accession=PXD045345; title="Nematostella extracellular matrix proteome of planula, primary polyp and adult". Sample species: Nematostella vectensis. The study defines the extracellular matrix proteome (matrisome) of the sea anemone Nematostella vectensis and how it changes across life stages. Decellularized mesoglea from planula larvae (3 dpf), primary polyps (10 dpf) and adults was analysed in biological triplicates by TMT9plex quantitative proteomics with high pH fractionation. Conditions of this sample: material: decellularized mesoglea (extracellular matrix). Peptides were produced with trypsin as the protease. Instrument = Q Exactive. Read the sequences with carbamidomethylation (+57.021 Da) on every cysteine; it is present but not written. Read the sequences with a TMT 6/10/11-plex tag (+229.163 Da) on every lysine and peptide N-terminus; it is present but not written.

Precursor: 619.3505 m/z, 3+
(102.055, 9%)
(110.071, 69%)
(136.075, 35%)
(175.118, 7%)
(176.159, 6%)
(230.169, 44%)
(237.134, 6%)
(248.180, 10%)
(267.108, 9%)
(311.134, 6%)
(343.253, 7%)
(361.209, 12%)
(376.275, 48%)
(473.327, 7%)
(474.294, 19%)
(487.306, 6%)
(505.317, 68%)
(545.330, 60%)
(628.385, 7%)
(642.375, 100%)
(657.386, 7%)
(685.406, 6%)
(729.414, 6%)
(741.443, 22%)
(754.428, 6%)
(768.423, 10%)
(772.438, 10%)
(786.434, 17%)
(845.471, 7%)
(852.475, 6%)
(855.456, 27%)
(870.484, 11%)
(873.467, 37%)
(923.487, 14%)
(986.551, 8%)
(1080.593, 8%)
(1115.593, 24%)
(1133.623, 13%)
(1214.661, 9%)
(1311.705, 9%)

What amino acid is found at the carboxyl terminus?
Residue: lysine (K).

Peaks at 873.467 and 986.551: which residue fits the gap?
A residue mass of 113.084, that of leucine or isoleucine (L/I), matches the observed gap of 113.084.

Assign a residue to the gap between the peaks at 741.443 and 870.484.
The observed gap, 129.041, agrees with the residue mass of glutamate (E), 129.043.

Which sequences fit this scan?
#1 MLAPSGSLEVHEK (prob. 99%)

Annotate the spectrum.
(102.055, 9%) imm E
(110.071, 69%) imm H
(136.075, 35%) unassigned
(175.118, 7%) unassigned
(176.159, 6%) unassigned
(230.169, 44%) cleaved tag
(237.134, 6%) internal VH
(248.180, 10%) unassigned
(267.108, 9%) internal HE
(311.134, 6%) unassigned
(343.253, 7%) unassigned
(361.209, 12%) b1
(376.275, 48%) y1
(473.327, 7%) unassigned
(474.294, 19%) b2
(487.306, 6%) y2-H2O
(505.317, 68%) y2
(545.330, 60%) b3
(628.385, 7%) unassigned
(642.375, 100%) unassigned
(657.386, 7%) unassigned
(685.406, 6%) unassigned
(729.414, 6%) b5
(741.443, 22%) y4
(754.428, 6%) unassigned
(768.423, 10%) b6-H2O
(772.438, 10%) unassigned
(786.434, 17%) b6
(845.471, 7%) a7
(852.475, 6%) y5-H2O
(855.456, 27%) b7-H2O
(870.484, 11%) y5
(873.467, 37%) b7
(923.487, 14%) unassigned
(986.551, 8%) b8
(1080.593, 8%) unassigned
(1115.593, 24%) b9
(1133.623, 13%) unassigned
(1214.661, 9%) b10
(1311.705, 9%) y10

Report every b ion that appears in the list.
b1, b2, b3, b5, b6, b7, b8, b9 and b10.

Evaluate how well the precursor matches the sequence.
The calculated m/z is 619.3499, so the error is +0.9 ppm.